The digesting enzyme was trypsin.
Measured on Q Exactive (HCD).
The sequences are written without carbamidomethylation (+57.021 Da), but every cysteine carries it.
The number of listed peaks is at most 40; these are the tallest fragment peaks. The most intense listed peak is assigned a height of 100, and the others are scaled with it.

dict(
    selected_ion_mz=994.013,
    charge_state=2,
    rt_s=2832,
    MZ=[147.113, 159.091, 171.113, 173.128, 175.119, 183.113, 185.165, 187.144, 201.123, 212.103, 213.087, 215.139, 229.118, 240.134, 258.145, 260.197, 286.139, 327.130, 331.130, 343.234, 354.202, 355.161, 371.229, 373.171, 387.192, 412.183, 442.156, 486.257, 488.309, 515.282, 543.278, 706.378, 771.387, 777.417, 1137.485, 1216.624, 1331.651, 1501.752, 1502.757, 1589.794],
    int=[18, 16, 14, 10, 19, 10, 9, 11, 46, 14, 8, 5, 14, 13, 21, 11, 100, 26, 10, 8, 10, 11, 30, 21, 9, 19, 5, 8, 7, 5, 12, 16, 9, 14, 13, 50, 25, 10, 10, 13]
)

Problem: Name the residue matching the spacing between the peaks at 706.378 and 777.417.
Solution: The spacing of 71.039 matches alanine (A), whose residue mass is 71.037.

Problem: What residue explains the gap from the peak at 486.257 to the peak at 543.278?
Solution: The difference is 57.021, which corresponds to glycine (G), residue mass 57.021.

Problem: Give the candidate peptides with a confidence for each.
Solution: LGDISGIDPNDIASMEVLK (prob. 90%); else LGDSIGIDPNDIASMEVLK (prob. 5%)

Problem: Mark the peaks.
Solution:
  147.113 y1
  171.113 b2
  173.128 int(IS-CO)
  183.113 int(IS-H2O)
  201.123 int(IS)
  212.103 int(PN)
  213.087 int(DP)
  229.118 int(DI)
  258.145 a3
  260.197 y2
  286.139 b3
  327.130 int(DPN)
  371.229 int(ISGI)
  373.171 int(GDIS)
  442.156 int(DPND)
  486.257 b5
  488.309 y4
  515.282 a6
  543.278 b6
  706.378 y6
  771.387 b8
  777.417 y7
  1216.624 y11
  1331.651 y12
  1501.752 y14
  1502.757 y14 M+1